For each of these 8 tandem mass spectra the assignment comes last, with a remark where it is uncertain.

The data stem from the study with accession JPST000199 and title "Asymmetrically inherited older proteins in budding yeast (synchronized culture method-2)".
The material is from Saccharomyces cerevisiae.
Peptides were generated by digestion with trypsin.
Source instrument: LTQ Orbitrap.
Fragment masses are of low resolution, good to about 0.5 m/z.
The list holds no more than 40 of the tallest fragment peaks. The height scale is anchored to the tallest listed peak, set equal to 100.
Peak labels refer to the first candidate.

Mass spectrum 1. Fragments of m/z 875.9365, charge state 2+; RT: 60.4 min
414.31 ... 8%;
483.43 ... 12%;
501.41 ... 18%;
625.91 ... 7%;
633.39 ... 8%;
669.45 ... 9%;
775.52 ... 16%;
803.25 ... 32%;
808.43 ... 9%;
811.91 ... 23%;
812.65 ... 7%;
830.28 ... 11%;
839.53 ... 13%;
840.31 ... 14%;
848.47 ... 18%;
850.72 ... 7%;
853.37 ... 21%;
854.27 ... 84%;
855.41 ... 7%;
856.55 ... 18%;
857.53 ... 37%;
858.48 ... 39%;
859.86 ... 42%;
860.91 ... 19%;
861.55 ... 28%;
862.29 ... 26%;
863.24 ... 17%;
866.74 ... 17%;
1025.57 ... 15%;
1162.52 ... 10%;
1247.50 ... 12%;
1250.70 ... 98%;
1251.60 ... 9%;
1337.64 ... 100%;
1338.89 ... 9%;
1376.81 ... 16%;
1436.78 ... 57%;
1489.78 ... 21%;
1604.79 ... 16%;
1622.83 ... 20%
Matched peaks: 633.39 y5; 1025.57 y8; 1250.70 y10; 625.91 y10++; 1337.64 y11; 669.45 y11++; 1436.78 y12; 1622.83 y13; 811.91 y13++; 414.31 b3; 501.41 b4; 1376.81 b11; 1489.78 b12; 1604.79 b13; 483.43 b4-H2O; 861.55 a7; 803.25 b13++ or y13-H2O++; 1251.60 y10 M+1
Rank 1: KWVSPQYTQEEIDK
P(correct): 99%
Modifications: none; Matched intensity: 52%; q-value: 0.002; Species: Saccharomyces cerevisiae

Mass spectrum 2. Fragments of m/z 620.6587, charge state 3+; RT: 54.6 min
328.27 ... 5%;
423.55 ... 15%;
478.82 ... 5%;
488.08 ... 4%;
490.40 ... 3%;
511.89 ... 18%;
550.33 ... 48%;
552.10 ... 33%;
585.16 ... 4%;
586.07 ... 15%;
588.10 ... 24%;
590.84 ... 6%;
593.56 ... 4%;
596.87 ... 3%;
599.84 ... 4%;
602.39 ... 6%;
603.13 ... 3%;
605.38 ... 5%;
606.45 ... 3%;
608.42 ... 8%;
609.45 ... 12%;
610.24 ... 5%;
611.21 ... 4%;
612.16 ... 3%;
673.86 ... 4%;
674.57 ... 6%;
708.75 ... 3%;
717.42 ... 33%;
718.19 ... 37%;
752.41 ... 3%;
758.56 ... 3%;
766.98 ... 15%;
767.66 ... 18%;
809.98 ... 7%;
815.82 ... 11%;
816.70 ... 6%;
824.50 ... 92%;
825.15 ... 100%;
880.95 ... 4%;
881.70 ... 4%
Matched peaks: 490.40 y4; 423.55 y7++; 552.10 y9++; 609.45 y10++; 673.86 y11++; 717.42 y12++; 766.98 y13++; 511.89 y13+++; 824.50 y14++; 550.33 y14+++; 880.95 y15++; 588.10 y15+++; 328.27 b3; 815.82 y14-H2O++ or y14-NH3++
Rank 1: VIDVSEDKEAQRPAFR
P(correct): 99%
Modifications: none; Matched intensity: 54%; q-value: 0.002; Species: Saccharomyces cerevisiae

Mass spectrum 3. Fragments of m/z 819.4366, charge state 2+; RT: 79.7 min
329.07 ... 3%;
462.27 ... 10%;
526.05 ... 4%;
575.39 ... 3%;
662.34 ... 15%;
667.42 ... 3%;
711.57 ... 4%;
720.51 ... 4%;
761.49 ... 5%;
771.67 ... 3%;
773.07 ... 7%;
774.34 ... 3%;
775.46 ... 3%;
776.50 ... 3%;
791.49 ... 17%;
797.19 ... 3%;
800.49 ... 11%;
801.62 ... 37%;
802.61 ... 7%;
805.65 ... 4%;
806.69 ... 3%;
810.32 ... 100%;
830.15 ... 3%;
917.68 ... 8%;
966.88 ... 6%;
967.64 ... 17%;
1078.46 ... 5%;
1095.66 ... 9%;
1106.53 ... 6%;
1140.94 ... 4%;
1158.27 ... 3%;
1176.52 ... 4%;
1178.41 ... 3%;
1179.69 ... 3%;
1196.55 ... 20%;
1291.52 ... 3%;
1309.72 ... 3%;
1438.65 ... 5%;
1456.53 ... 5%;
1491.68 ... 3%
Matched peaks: no assignments
Rank 1: not identified

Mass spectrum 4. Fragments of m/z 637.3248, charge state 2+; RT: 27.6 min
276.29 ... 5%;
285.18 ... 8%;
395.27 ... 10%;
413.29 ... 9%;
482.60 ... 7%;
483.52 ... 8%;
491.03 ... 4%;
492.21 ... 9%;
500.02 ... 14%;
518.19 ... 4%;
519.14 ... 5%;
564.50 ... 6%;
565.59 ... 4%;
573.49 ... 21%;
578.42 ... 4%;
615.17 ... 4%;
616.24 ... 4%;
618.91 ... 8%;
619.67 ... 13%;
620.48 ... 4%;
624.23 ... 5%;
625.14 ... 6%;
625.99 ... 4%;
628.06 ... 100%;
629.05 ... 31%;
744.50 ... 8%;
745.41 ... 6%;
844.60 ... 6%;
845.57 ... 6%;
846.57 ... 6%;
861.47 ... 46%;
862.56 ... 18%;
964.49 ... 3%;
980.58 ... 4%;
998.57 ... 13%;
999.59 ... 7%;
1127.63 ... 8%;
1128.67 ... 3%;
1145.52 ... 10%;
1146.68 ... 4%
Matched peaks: 861.47 y6; 998.57 y7; 500.02 y7++; 1145.52 y8; 573.49 y8++; 276.29 b2; 413.29 b3; 964.49 b7; 1127.63 b8; 980.58 y7-H2O; 395.27 b3-H2O; 492.21 b4-H2O; 628.06 precursor-H2O++; 862.56 y6 M+1; 999.59 y7 M+1; 1146.68 y8 M+1
Rank 1: KFHPQYYYK
P(correct): 85%
Modifications: none; Matched intensity: 63%; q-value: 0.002; Species: Saccharomyces cerevisiae

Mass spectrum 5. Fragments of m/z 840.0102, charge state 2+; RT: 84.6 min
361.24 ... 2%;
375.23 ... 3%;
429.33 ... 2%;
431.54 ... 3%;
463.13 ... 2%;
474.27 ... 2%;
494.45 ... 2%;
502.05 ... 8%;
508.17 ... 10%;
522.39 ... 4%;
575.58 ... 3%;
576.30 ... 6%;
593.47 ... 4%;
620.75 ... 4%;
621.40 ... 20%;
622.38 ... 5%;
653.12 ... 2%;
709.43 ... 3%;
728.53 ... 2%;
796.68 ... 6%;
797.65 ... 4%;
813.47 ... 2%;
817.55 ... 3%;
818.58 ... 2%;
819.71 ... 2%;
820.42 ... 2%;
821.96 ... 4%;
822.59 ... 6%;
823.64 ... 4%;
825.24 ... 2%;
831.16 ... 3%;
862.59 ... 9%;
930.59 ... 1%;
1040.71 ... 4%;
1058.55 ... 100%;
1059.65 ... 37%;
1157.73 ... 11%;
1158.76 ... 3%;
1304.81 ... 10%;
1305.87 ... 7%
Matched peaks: no assignments
Rank 1: not identified

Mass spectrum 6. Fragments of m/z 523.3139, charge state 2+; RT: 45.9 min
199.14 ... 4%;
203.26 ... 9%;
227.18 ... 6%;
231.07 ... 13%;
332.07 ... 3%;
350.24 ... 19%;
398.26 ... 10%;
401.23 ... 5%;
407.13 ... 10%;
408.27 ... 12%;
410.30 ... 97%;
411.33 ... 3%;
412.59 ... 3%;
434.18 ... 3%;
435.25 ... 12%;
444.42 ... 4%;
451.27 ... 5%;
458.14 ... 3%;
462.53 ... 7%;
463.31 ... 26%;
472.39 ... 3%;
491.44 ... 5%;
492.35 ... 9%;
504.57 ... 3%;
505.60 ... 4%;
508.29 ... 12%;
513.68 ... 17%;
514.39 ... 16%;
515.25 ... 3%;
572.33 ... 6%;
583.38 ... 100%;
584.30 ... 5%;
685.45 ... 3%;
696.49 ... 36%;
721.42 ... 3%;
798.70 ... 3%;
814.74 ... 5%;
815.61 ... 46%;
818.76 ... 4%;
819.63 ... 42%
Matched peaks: no assignments
Rank 1: no reliable match

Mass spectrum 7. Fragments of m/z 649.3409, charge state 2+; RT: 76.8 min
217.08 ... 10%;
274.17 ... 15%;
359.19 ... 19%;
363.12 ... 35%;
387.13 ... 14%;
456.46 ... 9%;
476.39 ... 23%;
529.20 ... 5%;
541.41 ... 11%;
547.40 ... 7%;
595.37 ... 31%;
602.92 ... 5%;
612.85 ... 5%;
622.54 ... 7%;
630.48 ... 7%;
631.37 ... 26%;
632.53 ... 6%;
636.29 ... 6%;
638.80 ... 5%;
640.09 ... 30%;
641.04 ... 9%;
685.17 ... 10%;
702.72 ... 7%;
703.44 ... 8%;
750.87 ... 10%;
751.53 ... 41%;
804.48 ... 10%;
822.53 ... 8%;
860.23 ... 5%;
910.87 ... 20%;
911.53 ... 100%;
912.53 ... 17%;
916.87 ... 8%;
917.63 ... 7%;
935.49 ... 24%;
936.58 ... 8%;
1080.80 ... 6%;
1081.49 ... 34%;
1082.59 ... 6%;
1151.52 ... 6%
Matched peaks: no assignments
Rank 1: none found

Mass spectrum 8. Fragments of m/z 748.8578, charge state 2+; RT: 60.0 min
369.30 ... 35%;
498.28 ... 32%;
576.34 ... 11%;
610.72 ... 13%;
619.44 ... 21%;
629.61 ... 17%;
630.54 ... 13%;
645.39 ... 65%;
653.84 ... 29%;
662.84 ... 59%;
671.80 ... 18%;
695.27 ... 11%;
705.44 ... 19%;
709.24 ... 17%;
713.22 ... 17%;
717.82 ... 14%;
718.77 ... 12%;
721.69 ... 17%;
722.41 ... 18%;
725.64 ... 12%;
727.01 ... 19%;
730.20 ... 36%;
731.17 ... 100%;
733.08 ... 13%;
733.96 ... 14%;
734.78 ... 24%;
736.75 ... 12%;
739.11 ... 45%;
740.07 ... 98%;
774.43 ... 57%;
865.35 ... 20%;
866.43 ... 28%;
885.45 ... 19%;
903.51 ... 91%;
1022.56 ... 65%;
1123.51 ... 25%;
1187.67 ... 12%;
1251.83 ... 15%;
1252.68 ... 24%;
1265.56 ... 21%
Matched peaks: no assignments
Rank 1: unknown